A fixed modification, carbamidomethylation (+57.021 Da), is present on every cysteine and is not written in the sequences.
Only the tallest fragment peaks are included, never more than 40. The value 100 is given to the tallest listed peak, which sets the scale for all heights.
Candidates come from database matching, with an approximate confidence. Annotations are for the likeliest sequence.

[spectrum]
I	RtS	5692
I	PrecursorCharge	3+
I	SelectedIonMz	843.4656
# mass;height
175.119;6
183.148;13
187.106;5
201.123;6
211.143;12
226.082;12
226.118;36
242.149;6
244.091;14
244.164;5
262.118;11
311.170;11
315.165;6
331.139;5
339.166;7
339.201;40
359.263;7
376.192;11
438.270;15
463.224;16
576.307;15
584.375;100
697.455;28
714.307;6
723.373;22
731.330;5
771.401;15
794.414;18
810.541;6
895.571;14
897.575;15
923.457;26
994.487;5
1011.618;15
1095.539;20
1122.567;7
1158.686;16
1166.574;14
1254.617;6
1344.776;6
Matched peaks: y3 +IVK = 359.263; y4^2 +Q = 244.164; y5 +P = 584.375; y6 +I = 697.455; y7 +I = 810.541; y8 +S = 897.575; y9 +N = 1011.618; y10 +F = 1158.686; y12 +SV = 1344.776; b2 +EN = 244.091; b7 = 731.330; b2-H2O = 226.082; b3-H2O = 339.166; b7-NH3 = 714.307; b12-H2O = 1166.574; internal PL-CO = 183.148; internal VS = 187.106; internal SI = 201.123; internal PL = 211.143; internal PQ = 226.118; internal QI = 242.149; internal FN = 262.118; internal NSI = 315.165; internal IPQ = 339.201; internal PQIV = 438.270
Peptide call: ENLGPGYSGPLVSVFNSIIPQIVK (probable, 90%)
Calculated monoisotopic mass: 2527.3686 Da
Precursor error: +2.5 ppm
Backbone bonds with an ion: 11 of 23
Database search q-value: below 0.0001
Protein match: CSC1/OSCA1-like cytosolic domain-containing protein (PHATRDRAFT_43746, B7FTB6)
Taxon: Phaeodactylum tricornutum
Observed mass: 2527.375 Da
Residues whose order the peaks leave open: E1-N2, L3-Y7, S8-V12, S13-V14, I22-K24

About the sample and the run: Sampled organism(s): Phaeodactylum tricornutum. Experimental condition: material: cells. Peptides were generated by digestion with trypsin. Note that the instrument was Q Exactive Plus.